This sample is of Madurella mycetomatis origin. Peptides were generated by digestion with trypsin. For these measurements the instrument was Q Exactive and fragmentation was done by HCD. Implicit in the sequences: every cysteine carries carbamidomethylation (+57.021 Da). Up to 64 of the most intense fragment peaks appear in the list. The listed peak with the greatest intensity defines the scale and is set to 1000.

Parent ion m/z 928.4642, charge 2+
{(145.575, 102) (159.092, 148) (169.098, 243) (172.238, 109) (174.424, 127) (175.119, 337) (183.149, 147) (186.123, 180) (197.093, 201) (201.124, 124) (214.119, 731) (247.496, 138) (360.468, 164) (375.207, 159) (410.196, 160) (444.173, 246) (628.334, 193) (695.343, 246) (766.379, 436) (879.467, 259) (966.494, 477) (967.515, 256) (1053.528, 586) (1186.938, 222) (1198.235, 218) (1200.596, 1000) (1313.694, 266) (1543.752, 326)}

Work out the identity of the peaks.
175.119 -> y1 +R; 695.343 -> y5; 766.379 -> y6 +A; 879.467 -> y7 +L; 966.494 -> y8 +S; 1053.528 -> y9 +S; 1200.596 -> y10 +F; 1313.694 -> y11 +I; 1543.752 -> y13 +DD; 214.119 -> b2 +VN; 197.093 -> b2-NH3; 410.196 -> b4-H2O; 186.123 -> a2; 201.124 -> int SL; 444.173 -> int NVDD

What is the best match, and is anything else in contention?
VNVDDIFSSLAQTYQR
Probability: 0.99